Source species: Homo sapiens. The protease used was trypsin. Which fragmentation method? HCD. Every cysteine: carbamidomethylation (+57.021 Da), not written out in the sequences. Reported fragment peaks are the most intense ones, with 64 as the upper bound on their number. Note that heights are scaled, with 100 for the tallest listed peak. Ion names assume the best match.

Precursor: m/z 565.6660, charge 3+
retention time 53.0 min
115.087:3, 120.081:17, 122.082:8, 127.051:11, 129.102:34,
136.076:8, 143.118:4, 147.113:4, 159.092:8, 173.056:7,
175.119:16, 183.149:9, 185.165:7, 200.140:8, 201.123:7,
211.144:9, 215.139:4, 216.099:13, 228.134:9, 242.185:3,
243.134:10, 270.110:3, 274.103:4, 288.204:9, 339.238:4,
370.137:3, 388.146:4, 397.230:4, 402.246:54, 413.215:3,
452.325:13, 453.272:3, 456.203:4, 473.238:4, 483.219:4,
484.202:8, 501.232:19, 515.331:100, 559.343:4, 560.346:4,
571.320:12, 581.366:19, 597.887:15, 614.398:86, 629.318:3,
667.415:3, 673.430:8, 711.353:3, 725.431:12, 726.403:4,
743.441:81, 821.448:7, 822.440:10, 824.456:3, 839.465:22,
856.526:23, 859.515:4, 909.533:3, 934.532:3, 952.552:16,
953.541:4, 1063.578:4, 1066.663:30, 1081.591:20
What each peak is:
  175.119 y1
  288.204 y2
  402.246 y3
  515.331 y4
  614.398 y5
  743.441 y6
  856.526 y7
  1066.663 y9
  597.887 y10(2+)
  173.056 b2
  274.103 b3
  388.146 b4
  501.232 b5
  839.465 b8
  952.552 b9
  1081.591 b10
  370.137 b4-18
  483.219 b5-18
  484.202 b5-17
  821.448 b8-18
  822.440 b8-17
  934.532 b9-18
  1063.578 b10-18
  473.238 a5
  183.149 int(PI-28)
  200.140 int(NI-28)
  211.144 int(PI)
  215.139 int(LQ(+0.98)-28)
  216.099 int(TN)
  228.134 int(NI)
  242.185 int(IK)
  243.134 int(LQ(+0.98))
  339.238 int(IKP)
  452.325 int(IKPI)
  453.272 int(PILQ(+0.98))
Best candidate: GDTNIKPILQ(+0.98)VINIR
Confidence in the match: 99%
Also possible: -
Modified residues: deamidation on Q10 | Elemental formula: C75H131N21O23 | Error: +2.1 ppm | Explained intensity: 75% | Measured neutral mass: 1693.976 Da | Stretches of unproven order: G1-D2, P7-I8